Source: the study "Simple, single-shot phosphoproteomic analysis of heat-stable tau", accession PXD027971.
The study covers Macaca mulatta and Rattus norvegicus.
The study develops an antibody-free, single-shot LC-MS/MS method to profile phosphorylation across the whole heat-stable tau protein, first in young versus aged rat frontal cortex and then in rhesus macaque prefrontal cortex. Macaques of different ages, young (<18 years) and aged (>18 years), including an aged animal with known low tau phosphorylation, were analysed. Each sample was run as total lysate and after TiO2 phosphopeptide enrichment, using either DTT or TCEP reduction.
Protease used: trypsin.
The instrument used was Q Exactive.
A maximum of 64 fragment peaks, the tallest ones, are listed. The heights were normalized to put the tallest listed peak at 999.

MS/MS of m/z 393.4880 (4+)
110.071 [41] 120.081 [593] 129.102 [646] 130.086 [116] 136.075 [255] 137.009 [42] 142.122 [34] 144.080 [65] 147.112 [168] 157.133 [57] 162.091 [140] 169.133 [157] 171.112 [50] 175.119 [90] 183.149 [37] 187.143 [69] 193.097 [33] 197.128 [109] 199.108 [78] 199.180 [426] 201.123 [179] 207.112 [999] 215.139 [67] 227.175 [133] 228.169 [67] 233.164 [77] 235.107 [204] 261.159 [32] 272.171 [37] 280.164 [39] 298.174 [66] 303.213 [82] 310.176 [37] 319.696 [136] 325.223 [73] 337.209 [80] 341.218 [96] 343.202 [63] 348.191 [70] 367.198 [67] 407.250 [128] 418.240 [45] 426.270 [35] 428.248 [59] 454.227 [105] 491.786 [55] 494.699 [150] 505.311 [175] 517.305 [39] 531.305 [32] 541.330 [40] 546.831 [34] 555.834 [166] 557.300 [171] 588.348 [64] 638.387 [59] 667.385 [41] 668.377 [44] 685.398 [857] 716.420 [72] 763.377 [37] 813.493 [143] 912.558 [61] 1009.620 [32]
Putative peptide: SFLITPVKPAVDRK, probability 99%
Elemental formula: C73H123N19O19
Calculated mass: 1569.9243 Da
Error: -0.9 ppm
Share of listed intensity explained: 75%
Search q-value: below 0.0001
Taxon: Macaca mulatta
Measured neutral mass: 1569.923 Da
Fragment ions:
120.081	imm. F
129.102	y1-H2O
130.086	y1-NH3
147.112	y1
169.133	internal PV-CO
171.112	internal AV
187.143	internal IT-CO
197.128	internal PV
199.108	internal TP
199.180	internal LI-CO
207.112	a2
215.139	internal IT
227.175	internal LI
228.169	internal VK
233.164	internal FL-CO
235.107	b2
261.159	internal FL
280.164	internal TPV-H2O
298.174	internal TPV
303.213	y2
325.223	internal PVK
337.209	y9+++
343.202	y6++
348.191	b3
407.250	y7++
418.240	y3
426.270	internal TPVK
505.311	y9++
517.305	y4
546.831	y10-H2O++
555.834	y10++
588.348	y5
667.385	y6-H2O
668.377	y6-NH3
685.398	y6
813.493	y7
912.558	y8
1009.620	y9